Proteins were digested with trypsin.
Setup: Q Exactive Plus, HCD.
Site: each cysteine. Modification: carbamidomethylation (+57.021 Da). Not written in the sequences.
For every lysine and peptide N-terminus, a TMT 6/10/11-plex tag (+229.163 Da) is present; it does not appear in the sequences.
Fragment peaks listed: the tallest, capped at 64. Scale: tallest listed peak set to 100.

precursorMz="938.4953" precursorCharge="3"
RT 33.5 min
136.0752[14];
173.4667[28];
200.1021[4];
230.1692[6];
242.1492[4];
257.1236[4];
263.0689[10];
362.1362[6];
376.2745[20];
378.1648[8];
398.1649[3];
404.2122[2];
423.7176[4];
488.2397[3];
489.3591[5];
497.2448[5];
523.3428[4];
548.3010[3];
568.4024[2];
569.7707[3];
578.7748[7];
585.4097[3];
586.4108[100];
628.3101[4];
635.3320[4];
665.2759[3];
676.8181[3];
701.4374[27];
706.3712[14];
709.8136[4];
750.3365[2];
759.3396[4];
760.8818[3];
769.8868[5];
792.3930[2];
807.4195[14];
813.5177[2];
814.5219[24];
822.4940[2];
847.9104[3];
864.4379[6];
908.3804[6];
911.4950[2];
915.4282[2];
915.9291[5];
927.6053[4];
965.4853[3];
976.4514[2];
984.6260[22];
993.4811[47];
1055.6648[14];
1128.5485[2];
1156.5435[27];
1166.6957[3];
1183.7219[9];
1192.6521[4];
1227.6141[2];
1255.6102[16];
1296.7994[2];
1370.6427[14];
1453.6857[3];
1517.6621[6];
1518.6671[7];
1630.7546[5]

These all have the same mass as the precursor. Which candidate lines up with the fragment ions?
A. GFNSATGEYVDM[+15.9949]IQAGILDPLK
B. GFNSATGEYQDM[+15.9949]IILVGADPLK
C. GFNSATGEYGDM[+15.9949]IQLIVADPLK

Option A.

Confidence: almost certain, 99%
Marked peaks: 136.0752 -> immonium Y | 200.1021 -> int. QA | 230.1692 -> whole tag | 242.1492 -> int. IQ | 257.1236 -> int. QAG | 263.0689 -> int. DM[+15.9949] | 362.1362 -> int. VDM[+15.9949] | 376.2745 -> y1 | 378.1648 -> int. YVD | 489.3591 -> y2 | 548.3010 -> b3 | 568.4024 -> y3-H2O | 586.4108 -> y3 | 635.3320 -> b4 | 701.4374 -> y4 | 706.3712 -> b5 | 807.4195 -> b6 | 814.5219 -> y5 | 864.4379 -> b7 | 927.6053 -> y6 | 965.4853 -> a8 | 976.4514 -> b8-NH3 | 984.6260 -> y7 | 993.4811 -> b8 | 1055.6648 -> y8 | 1128.5485 -> a9 | 1156.5435 -> b9 | 1166.6957 -> y9-NH3 | 1183.7219 -> y9 | 1227.6141 -> a10 | 1255.6102 -> b10 | 1296.7994 -> y10 | 1370.6427 -> b11 | 1517.6621 -> b12 | 1518.6671 -> b12 isotope | 1630.7546 -> b13